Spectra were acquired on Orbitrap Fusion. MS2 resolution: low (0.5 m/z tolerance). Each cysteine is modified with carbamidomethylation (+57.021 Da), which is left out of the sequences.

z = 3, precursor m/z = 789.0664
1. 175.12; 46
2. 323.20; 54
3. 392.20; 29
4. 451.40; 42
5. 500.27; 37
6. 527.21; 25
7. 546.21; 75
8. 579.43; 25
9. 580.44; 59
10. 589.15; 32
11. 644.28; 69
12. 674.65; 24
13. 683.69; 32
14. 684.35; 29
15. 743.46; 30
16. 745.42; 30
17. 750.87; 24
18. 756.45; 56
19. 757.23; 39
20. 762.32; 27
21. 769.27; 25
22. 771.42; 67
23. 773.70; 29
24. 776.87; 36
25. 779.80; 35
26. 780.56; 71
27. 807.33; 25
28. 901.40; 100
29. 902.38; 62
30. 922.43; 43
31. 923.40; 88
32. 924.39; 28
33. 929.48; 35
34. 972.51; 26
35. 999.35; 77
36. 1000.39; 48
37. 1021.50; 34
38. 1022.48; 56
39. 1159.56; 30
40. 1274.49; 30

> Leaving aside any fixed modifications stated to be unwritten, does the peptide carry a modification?
Yes. To report: a heavy SILAC label on K1, a heavy SILAC label on K2, a heavy SILAC label on K9, phosphorylation on S18 and a heavy SILAC label on K21.

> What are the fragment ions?
y3 +PAK[Label:13C(6)15N(2)] 323.20, y6 +PGS[Phospho] 644.28, y8 +EE 902.38, y9 +P 999.35, y9++ 500.27, b6 743.46, b8 +GE 929.48, b12++ 683.69, b18++ 1022.48, y4-H3PO4 392.20, y6-H3PO4 546.21, y9-H3PO4 901.40, y10-H3PO4 972.51, b19-H3PO4++ 1021.50, y10-NH3++ or y10-H2O++ 527.21, parent-H3PO4+++ 756.45, y9 isotope 1000.39

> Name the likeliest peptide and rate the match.
K[Label:13C(6)15N(2)]K[Label:13C(6)15N(2)]LELDGEK[Label:13C(6)15N(2)]ETAPEEPGS[Phospho]PAK[Label:13C(6)15N(2)] (secure)

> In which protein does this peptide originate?
Beta-adducin (ADD2, P35612), residues 575 to 595.

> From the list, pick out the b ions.
b6, b8, b12 and b18.